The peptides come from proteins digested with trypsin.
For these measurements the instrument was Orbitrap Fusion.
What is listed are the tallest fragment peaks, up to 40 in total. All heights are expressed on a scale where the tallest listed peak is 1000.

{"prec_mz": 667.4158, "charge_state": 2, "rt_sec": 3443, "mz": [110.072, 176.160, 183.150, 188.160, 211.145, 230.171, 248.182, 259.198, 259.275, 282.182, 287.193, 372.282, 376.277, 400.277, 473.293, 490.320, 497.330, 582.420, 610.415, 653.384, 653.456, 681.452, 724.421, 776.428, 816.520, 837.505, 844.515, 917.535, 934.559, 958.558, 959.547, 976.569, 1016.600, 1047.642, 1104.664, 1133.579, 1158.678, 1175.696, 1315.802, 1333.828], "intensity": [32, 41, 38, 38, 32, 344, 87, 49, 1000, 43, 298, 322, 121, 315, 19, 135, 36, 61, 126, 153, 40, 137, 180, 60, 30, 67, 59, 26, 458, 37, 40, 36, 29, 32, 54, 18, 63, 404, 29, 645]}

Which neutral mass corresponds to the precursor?
1332.817 Da, from (m/z − 1.00728) × 2.

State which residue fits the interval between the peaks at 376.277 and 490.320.
Difference 114.043, in line with asparagine (N) (residue mass 114.043).

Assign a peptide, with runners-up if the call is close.
[TMT6plex]-GLPLAYNK[TMT6plex]
Certainty: confident, 99%

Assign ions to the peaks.
183.150 internal LP-CO
211.145 internal LP
230.171 intact tag
259.198 a1+
282.182 internal PLA
287.193 b1+
372.282 a2+
376.277 y1+
400.277 b2+
473.293 y2-NH3+
490.320 y2+
497.330 b3+
582.420 a4+
610.415 b4+
653.384 y3+
653.456 a5+
681.452 b5+
724.421 y4+
816.520 a6+
837.505 y5+
844.515 b6+
917.535 y6-NH3+
934.559 y6+
958.558 b7+
1047.642 y7+
1333.828 prec+

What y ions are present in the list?
y1, y2, y3, y4, y5, y6 and y7.